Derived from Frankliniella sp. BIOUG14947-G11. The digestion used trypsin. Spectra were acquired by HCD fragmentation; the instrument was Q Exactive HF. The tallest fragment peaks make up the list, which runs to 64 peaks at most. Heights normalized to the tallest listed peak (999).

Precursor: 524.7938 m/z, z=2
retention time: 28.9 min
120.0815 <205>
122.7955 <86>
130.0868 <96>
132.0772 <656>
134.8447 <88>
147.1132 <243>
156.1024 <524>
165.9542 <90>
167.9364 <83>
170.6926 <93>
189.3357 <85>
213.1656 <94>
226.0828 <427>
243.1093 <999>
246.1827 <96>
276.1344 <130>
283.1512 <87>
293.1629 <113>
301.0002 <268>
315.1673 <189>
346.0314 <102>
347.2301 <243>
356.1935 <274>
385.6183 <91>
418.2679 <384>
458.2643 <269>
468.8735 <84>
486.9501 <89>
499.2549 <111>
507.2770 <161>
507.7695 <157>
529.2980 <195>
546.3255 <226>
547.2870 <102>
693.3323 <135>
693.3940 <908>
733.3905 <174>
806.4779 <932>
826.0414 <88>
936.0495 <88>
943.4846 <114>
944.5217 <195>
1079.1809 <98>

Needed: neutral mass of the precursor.
M = (m/z − 1.00728) × 2 = 1047.573 Da.

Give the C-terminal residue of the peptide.
K = lysine.

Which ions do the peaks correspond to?
imm(F) 120.0815 | y1-NH3 130.0868 | y1 147.1132 | b2-NH3 226.0828 | b2 243.1093 | internal FQ 276.1344 | y2 347.2301 | b3 356.1935 | y3 418.2679 | y4-NH3 529.2980 | y4 546.3255 | internal FQAK(lac) 547.2870 | y5 693.3940 | y6 806.4779

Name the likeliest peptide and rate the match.
NQLFQAK(lac)K - probable

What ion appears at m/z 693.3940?
The signal at m/z 693.3940 is annotated y5: the last 5 residues (FQAKK), charge 1+.

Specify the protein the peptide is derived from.
Myosin heavy chain, muscle isoform X5 (LOC113201709, A0A9C6XQK9, Frankliniella occidentalis), residues 940 to 947 (shared; other genes: 1).

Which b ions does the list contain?
b2 and b3.

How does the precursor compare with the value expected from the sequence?
Calc. m/z 524.7929, error +1.7 ppm.